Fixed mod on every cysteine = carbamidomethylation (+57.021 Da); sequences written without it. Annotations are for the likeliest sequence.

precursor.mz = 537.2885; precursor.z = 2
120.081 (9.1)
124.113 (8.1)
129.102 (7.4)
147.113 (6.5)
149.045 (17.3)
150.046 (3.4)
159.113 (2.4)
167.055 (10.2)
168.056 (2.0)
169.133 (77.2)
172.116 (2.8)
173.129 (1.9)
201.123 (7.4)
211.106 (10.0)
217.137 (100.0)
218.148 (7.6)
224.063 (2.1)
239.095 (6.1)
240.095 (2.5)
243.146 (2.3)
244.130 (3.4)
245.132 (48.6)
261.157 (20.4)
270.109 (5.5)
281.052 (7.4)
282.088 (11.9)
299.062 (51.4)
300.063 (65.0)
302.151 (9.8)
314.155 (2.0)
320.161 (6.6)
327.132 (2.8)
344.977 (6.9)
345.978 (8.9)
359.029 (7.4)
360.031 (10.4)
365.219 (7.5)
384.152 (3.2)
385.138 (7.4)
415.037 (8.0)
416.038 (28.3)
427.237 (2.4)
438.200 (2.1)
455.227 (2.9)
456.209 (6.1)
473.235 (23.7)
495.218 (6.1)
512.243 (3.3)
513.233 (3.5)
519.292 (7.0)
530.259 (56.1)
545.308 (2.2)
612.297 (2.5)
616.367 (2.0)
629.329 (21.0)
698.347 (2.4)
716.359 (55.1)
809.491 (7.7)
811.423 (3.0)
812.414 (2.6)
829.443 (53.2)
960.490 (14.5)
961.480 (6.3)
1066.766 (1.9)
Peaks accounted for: y1-H2O at 129.102; y1 at 147.113; internal IS-CO at 173.129; internal IS at 201.123; a2 at 217.137; y2-H2O at 243.146; y2-NH3 at 244.130; b2 at 245.132; y2 at 261.157; internal GPD at 270.109; internal PDN at 327.132; internal GPDN at 384.152; b4-H2O at 427.237; y4-H2O at 455.227; y4-NH3 at 456.209; y4 at 473.235; y5-H2O at 512.243; y5-NH3 at 513.233; y5 at 530.259; y6-NH3 at 612.297; y6 at 629.329; y7-H2O at 698.347; y7 at 716.359; y8-NH3 at 812.414; y8 at 829.443; y9 at 960.490
Possible sequences:
1. IMISVGPDNK: 0.99
PTMs: none | Molecular formula: C46H80N12O15S | Explained intensity: 51% | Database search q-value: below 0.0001 | Taxon: Brucella abortus | Observed mass: 1072.562 Da

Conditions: Organism(s): Brucella abortus. Sample conditions: strain: 104-M; material: cells. Peptides were generated by digestion with trypsin. The instrument used was Q Exactive.